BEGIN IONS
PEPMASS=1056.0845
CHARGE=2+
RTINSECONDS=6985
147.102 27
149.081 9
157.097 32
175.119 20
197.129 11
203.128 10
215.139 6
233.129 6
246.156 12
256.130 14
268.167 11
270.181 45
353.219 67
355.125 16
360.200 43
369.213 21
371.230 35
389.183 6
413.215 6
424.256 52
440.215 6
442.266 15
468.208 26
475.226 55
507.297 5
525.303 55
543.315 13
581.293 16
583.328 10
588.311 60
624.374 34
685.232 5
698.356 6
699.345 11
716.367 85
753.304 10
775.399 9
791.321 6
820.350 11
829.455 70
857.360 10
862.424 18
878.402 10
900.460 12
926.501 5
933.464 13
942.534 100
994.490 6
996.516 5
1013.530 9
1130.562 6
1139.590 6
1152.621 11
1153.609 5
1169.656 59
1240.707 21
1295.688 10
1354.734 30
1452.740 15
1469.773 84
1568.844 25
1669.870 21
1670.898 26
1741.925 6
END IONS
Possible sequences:
1) [Carbamyl]-ILTATVDNANILLQIDNAR: 99%
Modifications: carbamylation on the N-terminus
Calculated mass: 2110.1382 Da
Mass error: +7.7 ppm
Bond coverage: 17 of 18
Taxon: Homo sapiens
Precursor neutral mass: 2110.154 Da
Order taken from the database: N10-I11
Assignments: 942.534 -> y8 | 716.367 -> y6 | 1469.773 -> y13 | 829.455 -> y7 | 353.219 -> b3-H2O | 588.311 -> y5 | 1169.656 -> y10 | 525.303 -> b5-H2O | 475.226 -> y4 | 424.256 -> b4-H2O | 270.181 -> b2 | 360.200 -> y3 | 371.230 -> b3 | 624.374 -> b6-H2O | 157.097 -> b1 | 1354.734 -> y12 | 1568.844 -> y14 | 1669.870 -> y15 | 1240.707 -> y11 | 175.119 -> y1 | 442.266 -> b4 | 1452.740 -> y13-NH3 | 543.315 -> b5 | 246.156 -> y2 | 197.129 -> internal LT-H2O | 699.345 -> y6-NH3 | 413.215 -> internal NANI | 698.356 -> y6-H2O | 215.139 -> internal LT

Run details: Organism(s): Homo sapiens. Peptides were generated by digestion with trypsin. The data were collected using HCD fragmentation.